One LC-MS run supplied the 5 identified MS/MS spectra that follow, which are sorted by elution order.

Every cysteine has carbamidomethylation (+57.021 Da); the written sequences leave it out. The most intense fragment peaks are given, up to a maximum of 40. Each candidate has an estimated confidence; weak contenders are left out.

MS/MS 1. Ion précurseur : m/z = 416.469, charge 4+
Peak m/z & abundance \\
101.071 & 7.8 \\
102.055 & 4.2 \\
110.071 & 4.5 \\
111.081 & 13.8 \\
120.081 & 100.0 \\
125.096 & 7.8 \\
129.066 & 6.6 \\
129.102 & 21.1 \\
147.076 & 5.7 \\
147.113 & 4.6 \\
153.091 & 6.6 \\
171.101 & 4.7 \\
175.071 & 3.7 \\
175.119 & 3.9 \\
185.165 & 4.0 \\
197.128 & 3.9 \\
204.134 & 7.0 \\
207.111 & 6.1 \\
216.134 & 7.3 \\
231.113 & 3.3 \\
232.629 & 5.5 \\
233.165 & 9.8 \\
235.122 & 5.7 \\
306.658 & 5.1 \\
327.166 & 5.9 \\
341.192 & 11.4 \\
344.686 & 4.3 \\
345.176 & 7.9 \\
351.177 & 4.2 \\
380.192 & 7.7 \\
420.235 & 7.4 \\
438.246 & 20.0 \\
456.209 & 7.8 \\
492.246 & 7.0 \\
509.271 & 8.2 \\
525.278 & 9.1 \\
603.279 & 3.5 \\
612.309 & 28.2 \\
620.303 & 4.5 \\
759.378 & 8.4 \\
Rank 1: [Carbamyl]-KSKEFQLFSSPHGK
Certainty: 0.98
Other candidates: nothing close
Elemental formula: C75H115N21O22
Share of listed intensity explained: 72%
Bond coverage: 7 of 13
Organism: Homo sapiens
Peak identities:
- 147.113: y1
- 204.134: y2
- 341.192: y3
- 171.101: y3++
- 438.246: y4
- 525.278: y5
- 612.309: y6
- 306.658: y6++
- 759.378: y7
- 380.192: y7++
- 129.102: y1-H2O
- 420.235: y4-H2O
- 492.246: y9-NH3++
- 147.076: internal SS-CO
- 175.071: internal SS
- 216.134: internal SK
- 327.166: internal SKE-H2O
- 345.176: internal SKE
- 101.071: Imm-Q
- 102.055: Imm-E
- 110.071: Imm-H
- 120.081: Imm-F

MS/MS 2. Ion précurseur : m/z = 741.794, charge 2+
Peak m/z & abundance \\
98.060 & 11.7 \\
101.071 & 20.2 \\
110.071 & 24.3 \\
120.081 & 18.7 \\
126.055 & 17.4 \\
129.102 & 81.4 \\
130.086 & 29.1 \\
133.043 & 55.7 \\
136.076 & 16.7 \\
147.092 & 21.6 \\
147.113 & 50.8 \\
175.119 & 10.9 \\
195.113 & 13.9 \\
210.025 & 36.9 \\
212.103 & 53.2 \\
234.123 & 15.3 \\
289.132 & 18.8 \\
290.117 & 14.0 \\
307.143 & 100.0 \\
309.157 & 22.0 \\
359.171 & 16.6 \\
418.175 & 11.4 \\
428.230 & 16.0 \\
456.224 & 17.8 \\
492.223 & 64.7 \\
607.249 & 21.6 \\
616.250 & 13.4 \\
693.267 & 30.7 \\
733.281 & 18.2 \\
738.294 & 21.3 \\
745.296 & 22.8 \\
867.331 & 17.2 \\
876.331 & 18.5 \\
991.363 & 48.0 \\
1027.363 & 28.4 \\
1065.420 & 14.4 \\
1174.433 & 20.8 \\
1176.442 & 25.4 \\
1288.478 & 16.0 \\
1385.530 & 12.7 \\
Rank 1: PPNFCEMDGQCK
Certainty: 0.99
Other candidates: nothing close
Elemental formula: C60H91N17O21S3
Share of listed intensity explained: 84%
Bond coverage: 10 of 11
Organism: Homo sapiens
Peak identities:
- 147.113: y1
- 307.143: y2
- 492.223: y4
- 607.249: y5
- 738.294: y6
- 867.331: y7
- 1027.363: y8
- 1174.433: y9
- 1288.478: y10
- 1385.530: y11
- 693.267: y11++
- 195.113: b2
- 309.157: b3
- 456.224: b4
- 616.250: b5
- 745.296: b6
- 876.331: b7
- 991.363: b8
- 1176.442: b10
- 129.102: y1-H2O
- 130.086: y1-NH3
- 289.132: y2-H2O
- 290.117: y2-NH3
- 418.175: y3-NH3
- 428.230: a4
- 733.281: precursor-NH3++
- 212.103: internal PN
- 359.171: internal PNF
- 101.071: Imm-Q
- 120.081: Imm-F
- 133.043: Imm-C(cam)

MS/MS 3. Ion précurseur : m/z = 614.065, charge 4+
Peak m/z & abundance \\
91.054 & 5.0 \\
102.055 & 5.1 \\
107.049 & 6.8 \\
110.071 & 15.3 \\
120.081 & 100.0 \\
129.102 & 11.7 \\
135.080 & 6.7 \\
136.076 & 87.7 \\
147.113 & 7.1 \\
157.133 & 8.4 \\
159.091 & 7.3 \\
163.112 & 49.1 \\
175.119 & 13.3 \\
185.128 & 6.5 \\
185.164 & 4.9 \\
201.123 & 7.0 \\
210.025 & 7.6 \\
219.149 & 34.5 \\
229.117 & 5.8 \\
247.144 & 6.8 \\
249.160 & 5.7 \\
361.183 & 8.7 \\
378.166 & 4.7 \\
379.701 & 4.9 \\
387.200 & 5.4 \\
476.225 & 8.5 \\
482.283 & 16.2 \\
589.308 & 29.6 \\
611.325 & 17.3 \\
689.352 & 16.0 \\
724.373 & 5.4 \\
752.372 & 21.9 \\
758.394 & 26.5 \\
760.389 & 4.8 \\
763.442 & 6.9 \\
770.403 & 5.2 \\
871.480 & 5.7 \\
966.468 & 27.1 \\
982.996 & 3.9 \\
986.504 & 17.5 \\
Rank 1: FQAGGRRGDFIYVDIFEGHLR
Certainty: 0.90
Other candidates: nothing close
Elemental formula: C112H165N33O30
Share of listed intensity explained: 53%
Bond coverage: 6 of 20
Organism: Homo sapiens
Peak identities:
- 175.119: y1
- 482.283: y4
- 611.325: y5
- 758.394: y6
- 379.701: y6++
- 871.480: y7
- 986.504: y8
- 760.389: b20+++
- 201.123: internal DI-CO
- 229.117: internal DI
- 378.166: internal YVD
- 476.225: internal RGDF
- 102.055: Imm-E
- 110.071: Imm-H
- 120.081: Imm-F
- 136.076: Imm-Y

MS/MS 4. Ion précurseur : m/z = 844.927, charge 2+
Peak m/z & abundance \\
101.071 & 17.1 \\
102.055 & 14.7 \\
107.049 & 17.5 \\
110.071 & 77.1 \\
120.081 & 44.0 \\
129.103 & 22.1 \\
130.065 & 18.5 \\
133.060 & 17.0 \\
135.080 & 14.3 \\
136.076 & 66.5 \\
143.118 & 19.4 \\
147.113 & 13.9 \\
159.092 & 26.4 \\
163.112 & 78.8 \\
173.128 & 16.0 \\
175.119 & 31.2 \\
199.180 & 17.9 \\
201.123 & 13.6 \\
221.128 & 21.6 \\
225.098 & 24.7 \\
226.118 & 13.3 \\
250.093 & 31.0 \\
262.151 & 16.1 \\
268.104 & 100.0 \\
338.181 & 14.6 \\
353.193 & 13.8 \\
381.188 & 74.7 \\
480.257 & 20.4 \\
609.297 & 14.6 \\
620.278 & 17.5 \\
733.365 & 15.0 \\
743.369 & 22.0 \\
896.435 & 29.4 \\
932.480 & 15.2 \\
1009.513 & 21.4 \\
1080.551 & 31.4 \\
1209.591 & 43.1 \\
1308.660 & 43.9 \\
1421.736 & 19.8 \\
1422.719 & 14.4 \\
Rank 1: [Carbamyl]-SHLVEALYLVCGER
Certainty: 0.99
Other candidates: nothing close
Elemental formula: C73H117N21O23S
Share of listed intensity explained: 58%
Bond coverage: 9 of 13
Peak identities:
- 175.119: y1
- 620.278: y5
- 733.365: y6
- 896.435: y7
- 1009.513: y8
- 1080.551: y9
- 1209.591: y10
- 1308.660: y11
- 1421.736: y12
- 268.104: b2
- 381.188: b3
- 480.257: b4
- 609.297: b5
- 250.093: b2-H2O
- 353.193: a3
- 102.055: Imm-E
- 110.071: Imm-H
- 136.076: Imm-Y

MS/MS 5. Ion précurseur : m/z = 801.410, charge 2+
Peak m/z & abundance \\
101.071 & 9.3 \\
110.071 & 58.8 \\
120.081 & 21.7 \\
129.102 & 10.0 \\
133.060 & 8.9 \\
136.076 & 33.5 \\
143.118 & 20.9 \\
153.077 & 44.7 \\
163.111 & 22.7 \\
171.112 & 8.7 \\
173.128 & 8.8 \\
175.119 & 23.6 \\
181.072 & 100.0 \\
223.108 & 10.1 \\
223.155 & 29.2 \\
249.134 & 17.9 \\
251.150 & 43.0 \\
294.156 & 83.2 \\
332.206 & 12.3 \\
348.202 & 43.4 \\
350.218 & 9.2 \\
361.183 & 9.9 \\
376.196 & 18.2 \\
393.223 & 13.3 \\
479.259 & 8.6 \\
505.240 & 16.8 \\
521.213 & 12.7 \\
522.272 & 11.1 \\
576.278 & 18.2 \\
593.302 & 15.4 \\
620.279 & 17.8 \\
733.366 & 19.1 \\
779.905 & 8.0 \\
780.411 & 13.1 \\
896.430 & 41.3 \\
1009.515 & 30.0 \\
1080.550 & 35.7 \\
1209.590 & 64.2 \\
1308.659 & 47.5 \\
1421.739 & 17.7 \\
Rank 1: [Carbamyl]-HLVEALYLVCGER
Certainty: 0.99
Other candidates: nothing close
Elemental formula: C70H112N20O21S
Share of listed intensity explained: 65%
Bond coverage: 11 of 12
Peak identities:
- 175.119: y1
- 361.183: y3
- 521.213: y4
- 620.279: y5
- 733.366: y6
- 896.430: y7
- 1009.515: y8
- 1080.550: y9
- 1209.590: y10
- 1308.659: y11
- 1421.739: y12
- 181.072: b1
- 294.156: b2
- 393.223: b3
- 522.272: b4
- 593.302: b5
- 153.077: a1
- 110.071: Imm-H
- 136.076: Imm-Y

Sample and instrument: Sample from Homo sapiens. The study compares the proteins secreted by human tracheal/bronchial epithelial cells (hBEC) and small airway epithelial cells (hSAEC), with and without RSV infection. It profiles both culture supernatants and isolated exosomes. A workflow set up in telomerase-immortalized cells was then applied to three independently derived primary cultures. Culture supernatants and isolated exosomes from mock- or RSV-infected epithelial cells; quantitative shotgun proteomics on a Q Exactive. Fragmentation technique: HCD.